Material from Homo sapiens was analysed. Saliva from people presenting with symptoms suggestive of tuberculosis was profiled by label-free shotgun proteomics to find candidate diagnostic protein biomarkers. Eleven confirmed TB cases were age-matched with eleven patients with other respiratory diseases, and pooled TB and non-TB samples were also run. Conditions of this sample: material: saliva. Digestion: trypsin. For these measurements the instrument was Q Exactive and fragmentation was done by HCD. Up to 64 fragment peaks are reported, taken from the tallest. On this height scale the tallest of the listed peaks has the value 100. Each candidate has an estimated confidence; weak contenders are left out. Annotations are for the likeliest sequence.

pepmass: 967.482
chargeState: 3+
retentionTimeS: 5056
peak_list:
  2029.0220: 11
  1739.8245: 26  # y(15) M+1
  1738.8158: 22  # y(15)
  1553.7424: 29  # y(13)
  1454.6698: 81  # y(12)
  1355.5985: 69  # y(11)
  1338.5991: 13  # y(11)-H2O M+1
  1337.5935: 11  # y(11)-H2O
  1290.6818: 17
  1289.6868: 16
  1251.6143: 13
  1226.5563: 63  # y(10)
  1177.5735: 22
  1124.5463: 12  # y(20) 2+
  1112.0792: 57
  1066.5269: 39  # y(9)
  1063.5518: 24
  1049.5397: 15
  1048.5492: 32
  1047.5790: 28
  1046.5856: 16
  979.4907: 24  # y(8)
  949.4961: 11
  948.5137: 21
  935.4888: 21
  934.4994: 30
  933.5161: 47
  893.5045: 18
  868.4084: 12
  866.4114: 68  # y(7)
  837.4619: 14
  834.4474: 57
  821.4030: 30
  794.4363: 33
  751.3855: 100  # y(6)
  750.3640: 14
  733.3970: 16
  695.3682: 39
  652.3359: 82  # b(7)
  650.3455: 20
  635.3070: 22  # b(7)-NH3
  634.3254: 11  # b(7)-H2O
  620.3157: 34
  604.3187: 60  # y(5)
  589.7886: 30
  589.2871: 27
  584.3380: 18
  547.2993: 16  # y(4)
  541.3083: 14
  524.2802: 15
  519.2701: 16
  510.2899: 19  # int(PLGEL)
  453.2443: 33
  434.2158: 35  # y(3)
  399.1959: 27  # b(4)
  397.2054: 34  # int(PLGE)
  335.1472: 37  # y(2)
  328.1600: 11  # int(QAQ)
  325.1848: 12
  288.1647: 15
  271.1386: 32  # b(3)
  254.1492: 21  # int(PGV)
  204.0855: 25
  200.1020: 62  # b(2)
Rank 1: AQAQPGVPLGELGQVVEC[+57.0215]SLDFGLVC[+57.0215]R via the M+1 peak
Confidence: 0.85
Modifications: carbamidomethylation on C18 and carbamidomethylation on C26
Molecular formula: C125H203N35O40S2
Calculated monoisotopic mass: 2898.4368 Da
Share of listed intensity explained: 54%
Cleavages seen: 17 of 26
Protein match: Mucin-5B (MUC5B, Q9HC84)
Protein's organism: Homo sapiens
Observed mass: 2899.424 Da (M+1 peak)
Order not fixed by the main ion series: A1-Q2, P5-V7, P8-L12, G13-Q14, C26-R27